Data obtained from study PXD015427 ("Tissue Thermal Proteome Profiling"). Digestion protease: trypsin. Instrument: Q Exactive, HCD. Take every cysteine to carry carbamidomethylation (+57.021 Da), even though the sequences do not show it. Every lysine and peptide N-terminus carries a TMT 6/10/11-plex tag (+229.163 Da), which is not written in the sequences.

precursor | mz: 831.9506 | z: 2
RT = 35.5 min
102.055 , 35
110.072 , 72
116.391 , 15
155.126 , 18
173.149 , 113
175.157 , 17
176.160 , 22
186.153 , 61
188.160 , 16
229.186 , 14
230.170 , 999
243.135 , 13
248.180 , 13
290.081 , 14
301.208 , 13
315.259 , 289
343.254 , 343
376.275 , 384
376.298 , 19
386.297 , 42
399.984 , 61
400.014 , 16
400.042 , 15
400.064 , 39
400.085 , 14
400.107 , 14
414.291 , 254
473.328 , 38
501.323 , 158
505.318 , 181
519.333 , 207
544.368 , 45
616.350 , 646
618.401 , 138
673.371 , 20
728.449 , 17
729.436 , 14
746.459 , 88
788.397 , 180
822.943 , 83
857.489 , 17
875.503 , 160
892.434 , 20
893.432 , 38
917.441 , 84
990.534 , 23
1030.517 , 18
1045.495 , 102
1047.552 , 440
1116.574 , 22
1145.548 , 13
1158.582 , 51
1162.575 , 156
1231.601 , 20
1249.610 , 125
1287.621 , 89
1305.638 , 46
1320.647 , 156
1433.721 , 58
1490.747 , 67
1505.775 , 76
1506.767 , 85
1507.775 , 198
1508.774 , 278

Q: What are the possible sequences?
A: IASN[Deamidated]GDEQLEK
Probability correct: 99%

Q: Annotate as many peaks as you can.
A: {"immonium E": 102.055, "intact tag": 230.170, "int LE": 243.135, "a1": 315.259, "b1": 343.254, "y1": 376.275, "a2": 386.297, "b2": 414.291, "a3": 473.328, "b3": 501.323, "y2": 505.318, "b4": 616.350, "y3": 618.401, "b5": 673.371, "y4-H2O": 728.449, "y4-NH3": 729.436, "y4": 746.459, "b6": 788.397, "p-H2O++": 822.943, "y5-H2O": 857.489, "y5": 875.503, "b7": 917.441, "y6": 990.534, "y7-NH3": 1030.517, "b8": 1045.495, "y7": 1047.552, "y8-NH3": 1145.548, "b9": 1158.582, "y8": 1162.575, "y9-H2O": 1231.601, "y9": 1249.610, "b10": 1287.621, "y10": 1320.647}

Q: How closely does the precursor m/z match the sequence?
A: The computed m/z is 831.9512; the error is therefore -0.7 ppm.

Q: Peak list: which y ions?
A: y1, y2, y3, y4, y5, y6, y7, y8, y9 and y10.

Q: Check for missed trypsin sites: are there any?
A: Missed sites: 0.

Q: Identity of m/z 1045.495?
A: m/z 1045.495 is assigned as b8, that is, the first 8 residues (IASNGDEQ), charge 1+.